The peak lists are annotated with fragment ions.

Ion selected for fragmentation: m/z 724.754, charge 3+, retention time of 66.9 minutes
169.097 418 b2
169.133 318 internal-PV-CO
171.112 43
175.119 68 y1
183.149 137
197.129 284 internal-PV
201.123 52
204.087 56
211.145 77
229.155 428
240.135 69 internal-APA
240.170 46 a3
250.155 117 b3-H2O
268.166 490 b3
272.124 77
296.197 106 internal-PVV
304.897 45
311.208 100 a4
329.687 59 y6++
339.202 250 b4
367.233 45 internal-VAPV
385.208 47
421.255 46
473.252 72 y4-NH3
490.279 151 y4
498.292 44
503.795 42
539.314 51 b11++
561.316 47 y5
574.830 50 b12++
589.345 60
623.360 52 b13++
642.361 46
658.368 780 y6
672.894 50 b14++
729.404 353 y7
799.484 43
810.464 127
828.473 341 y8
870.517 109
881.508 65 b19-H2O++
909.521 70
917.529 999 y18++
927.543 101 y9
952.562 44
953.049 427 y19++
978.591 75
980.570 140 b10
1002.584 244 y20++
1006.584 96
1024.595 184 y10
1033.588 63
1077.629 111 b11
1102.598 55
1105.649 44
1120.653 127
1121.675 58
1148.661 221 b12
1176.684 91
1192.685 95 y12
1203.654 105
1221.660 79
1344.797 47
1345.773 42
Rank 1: APVAPVARFAPAPVVAPAPFAR (confidence 0.99)
PTMs: none
Molecular formula: C104H162N28O23
Theoretical neutral mass: 2171.2368 Da
Explained intensity: 74%
From protein: Uncharacterized protein (HERILL_LOCUS13490, A0A7R8Z003)
Observed mass: 2171.240 Da
Order not shown by the fragments: A1-P2, P5-A10, P19-A21
Apparently also in the isolation window: GLLHPAPLAYSTPL/2 at m/z 725.41, with b2 (171.112), y2 (229.155), b4 (421.255), b6 (589.345), b8 (799.484), b9 (870.517), b10 (1033.588), b12 (1221.660)

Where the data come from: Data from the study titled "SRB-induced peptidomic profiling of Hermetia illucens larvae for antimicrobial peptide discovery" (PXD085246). Origin (species): Hermetia illucens. No protease was added before measurement. Note that the data were acquired on Q Exactive HF-X with HCD fragmentation.